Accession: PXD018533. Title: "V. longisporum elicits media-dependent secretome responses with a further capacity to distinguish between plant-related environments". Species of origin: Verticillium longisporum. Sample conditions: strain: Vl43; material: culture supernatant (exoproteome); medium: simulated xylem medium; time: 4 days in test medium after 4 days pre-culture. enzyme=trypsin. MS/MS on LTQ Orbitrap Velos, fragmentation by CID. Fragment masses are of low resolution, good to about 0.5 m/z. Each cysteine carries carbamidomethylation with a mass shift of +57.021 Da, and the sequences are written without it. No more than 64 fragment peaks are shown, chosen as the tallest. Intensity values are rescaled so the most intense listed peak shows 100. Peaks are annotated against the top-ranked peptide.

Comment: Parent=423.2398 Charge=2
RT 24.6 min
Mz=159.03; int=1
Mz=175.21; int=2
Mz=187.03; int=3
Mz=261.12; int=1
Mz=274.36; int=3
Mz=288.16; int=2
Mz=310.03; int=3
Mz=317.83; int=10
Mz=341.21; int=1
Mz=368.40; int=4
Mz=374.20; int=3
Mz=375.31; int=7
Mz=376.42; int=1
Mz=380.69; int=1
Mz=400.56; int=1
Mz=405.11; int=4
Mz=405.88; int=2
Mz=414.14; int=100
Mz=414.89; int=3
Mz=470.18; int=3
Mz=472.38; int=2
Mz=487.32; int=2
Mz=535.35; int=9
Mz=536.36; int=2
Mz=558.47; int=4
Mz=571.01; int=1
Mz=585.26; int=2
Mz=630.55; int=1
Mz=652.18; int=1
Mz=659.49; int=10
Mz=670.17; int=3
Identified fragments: 374.20 is y3+, 487.32 is y4+, 558.47 is y5+, 659.49 is y6+, 187.03 is b2+, 288.16 is b3+, 585.26 is b6+, 470.18 is y4-NH3+, 414.14 is precursor-H2O++
Proposed sequence: DATALINK (prob. 0.99)
Modifications: none
Molecular formula: C36H64N10O13
Monoisotopic mass: 844.4654 Da
Mass error: -0.5 ppm
Explained intensity: 67%
Measured neutral mass: 844.465 Da